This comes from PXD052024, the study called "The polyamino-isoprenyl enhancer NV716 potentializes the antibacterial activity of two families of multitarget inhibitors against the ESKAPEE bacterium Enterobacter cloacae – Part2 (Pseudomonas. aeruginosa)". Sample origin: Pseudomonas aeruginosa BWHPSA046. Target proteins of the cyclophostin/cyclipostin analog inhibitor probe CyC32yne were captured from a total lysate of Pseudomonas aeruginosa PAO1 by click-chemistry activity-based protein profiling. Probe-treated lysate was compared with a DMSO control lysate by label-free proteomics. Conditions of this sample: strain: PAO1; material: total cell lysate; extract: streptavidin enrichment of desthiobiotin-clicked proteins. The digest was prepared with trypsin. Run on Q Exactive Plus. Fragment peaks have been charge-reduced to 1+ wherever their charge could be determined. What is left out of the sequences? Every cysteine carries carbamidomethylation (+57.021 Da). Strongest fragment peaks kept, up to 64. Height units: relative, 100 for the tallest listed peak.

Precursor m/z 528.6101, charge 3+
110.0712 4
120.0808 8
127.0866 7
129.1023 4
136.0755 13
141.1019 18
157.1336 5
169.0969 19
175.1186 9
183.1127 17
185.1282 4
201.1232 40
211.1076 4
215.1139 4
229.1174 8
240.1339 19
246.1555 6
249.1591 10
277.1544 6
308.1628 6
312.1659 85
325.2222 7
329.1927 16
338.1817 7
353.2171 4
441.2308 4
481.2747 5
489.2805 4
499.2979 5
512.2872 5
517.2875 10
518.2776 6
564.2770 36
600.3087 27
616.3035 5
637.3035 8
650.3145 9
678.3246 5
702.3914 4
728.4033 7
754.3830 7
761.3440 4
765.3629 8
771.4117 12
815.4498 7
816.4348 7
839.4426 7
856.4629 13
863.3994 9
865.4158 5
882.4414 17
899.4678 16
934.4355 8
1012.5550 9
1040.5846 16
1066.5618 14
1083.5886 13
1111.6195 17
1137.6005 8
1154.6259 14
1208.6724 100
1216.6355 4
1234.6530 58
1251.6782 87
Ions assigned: {"175.1186": "y1", "728.4033": "y7", "856.4629": "y8", "211.1076": "b2", "1066.5618": "b9", "1137.6005": "b10", "215.1139": "y4-H2O(2+)", "839.4426": "y8-NH3", "183.1127": "a2", "120.0808": "imm(F)"}
Candidate: [Gln->pyro-Glu]-QVQFIEQPIAASNR, probable
Modifications: cyclisation to pyroglutamate on the N-terminus | Chemical formula: C70H110N20O22 | Mass error: -1.2 ppm | Bond coverage: 6 of 13 | Source protein: Putative transcriptional regulator (ORF SG40, Q8GPW2) | Residues whose order the peaks leave open: Q1-V2, Q3-E6, P8-I9, A11-N13